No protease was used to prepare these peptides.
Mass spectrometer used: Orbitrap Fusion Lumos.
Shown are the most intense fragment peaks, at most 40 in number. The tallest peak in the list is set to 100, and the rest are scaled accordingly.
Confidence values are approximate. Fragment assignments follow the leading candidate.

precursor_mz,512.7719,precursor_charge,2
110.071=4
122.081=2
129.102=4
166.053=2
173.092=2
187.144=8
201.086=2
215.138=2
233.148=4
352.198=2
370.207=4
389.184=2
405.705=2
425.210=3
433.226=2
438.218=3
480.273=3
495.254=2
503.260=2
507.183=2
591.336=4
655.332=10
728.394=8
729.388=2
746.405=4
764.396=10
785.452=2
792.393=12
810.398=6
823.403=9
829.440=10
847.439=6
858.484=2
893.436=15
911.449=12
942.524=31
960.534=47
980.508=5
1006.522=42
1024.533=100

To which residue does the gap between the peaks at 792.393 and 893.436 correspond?
Observed 101.043, residue mass 101.048, matched to threonine (T).

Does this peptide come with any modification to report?
Yes. On the peptide: oxidation on M3.

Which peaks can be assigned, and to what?
1024.533 (precursor) | 893.436 (b7) | 792.393 (b6) | 764.396 (a6) | 829.440 (b7-CH4SO) | 655.332 (b5) | 728.394 (b6-CH4SO) | 187.144 (a2) | 810.398 (y6) | 591.336 (b5-CH4SO) | 233.148 (y2) | 110.071 (immonium H) | 370.207 (y3) | 746.405 (y6-CH4SO) | 438.218 (b7-H2O++) | 215.138 (b2) | 405.705 (y6++) | 352.198 (y3-H2O)

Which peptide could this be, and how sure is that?
TIM[Oxidation]RHHTL (prob. 95%)